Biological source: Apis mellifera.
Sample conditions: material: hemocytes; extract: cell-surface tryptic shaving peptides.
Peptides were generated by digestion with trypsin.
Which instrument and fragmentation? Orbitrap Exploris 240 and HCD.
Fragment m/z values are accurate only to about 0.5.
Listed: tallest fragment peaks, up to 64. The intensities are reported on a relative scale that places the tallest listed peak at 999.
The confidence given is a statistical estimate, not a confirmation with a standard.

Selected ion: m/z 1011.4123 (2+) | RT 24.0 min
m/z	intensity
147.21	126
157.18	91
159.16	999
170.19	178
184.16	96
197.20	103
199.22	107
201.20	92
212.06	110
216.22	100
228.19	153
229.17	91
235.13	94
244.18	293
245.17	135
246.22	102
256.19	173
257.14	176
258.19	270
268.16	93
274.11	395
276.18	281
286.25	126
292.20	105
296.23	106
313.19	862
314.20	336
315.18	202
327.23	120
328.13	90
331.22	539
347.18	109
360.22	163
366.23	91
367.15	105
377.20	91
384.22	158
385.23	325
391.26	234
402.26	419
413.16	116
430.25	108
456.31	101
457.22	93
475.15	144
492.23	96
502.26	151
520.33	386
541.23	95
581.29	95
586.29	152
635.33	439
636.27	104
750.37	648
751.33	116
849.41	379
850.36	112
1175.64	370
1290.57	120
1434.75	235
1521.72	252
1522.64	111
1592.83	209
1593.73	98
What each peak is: 147.21 -> y(1) +K, 276.18 -> y(2) +E, 391.26 -> y(3) +D, 520.33 -> y(4) +E, 635.33 -> y(5) +D, 750.37 -> y(6) +D, 849.41 -> y(7) +V, 1175.64 -> y(9) +YY, 1290.57 -> y(10) +D, 1434.75 -> y(12) +GS, 1521.72 -> y(13) +S, 1592.83 -> y(14) +A, 274.11 -> b(2) +WS, 331.22 -> b(3) +G, 430.25 -> b(4) +V, 258.19 -> y(2)-H2O, 502.26 -> y(4)-H2O, 256.19 -> b(2)-H2O, 313.19 -> b(3)-H2O, 402.26 -> a(4), 636.27 -> y(5) iso1, 751.33 -> y(6) iso1, 850.36 -> y(7) iso1, 1522.64 -> y(13) iso1, 1593.73 -> y(14) iso1
Call: WSGVASGSDYYVDDEDEK (prob. 99%)
Mods: none
Calculated mass: 2020.8174 Da
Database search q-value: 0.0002
Organism: Apis mellifera